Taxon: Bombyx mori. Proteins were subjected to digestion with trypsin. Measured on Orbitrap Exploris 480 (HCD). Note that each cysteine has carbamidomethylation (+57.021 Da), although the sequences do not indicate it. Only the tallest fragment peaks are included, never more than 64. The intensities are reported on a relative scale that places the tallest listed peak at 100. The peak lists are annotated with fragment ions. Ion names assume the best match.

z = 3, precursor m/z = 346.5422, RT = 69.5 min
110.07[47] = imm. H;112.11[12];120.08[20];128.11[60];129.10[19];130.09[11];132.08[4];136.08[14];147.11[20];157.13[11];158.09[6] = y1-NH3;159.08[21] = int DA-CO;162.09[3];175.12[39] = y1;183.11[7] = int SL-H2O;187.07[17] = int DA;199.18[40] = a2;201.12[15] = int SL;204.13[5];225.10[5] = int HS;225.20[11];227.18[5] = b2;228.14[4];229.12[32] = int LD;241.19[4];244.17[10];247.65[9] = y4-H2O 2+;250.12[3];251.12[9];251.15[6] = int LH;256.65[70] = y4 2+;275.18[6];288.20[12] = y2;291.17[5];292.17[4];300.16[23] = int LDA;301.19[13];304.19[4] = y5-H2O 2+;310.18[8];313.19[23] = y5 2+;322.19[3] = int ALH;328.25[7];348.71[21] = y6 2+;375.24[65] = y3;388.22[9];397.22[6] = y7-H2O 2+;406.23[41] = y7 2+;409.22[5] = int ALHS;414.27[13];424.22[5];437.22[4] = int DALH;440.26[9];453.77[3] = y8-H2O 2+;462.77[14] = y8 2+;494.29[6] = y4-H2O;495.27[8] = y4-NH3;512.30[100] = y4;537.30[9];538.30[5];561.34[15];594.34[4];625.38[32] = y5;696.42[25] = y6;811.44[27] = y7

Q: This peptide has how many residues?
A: It contains 9 residues.

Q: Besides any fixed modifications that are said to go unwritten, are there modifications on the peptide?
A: No modification to report.

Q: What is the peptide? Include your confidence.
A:
  LLDALHSLR (high)

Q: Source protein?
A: CTLH domain-containing protein (A0A8R2QW85), residues 126 to 134 (shared; other genes: 1).

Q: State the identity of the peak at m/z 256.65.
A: m/z 256.65 represents y4 2+, namely the last 4 residues (HSLR), charge 2+.

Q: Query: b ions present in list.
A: b2.

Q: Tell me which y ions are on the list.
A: y1, y2, y3, y4, y5, y6, y7 and y8.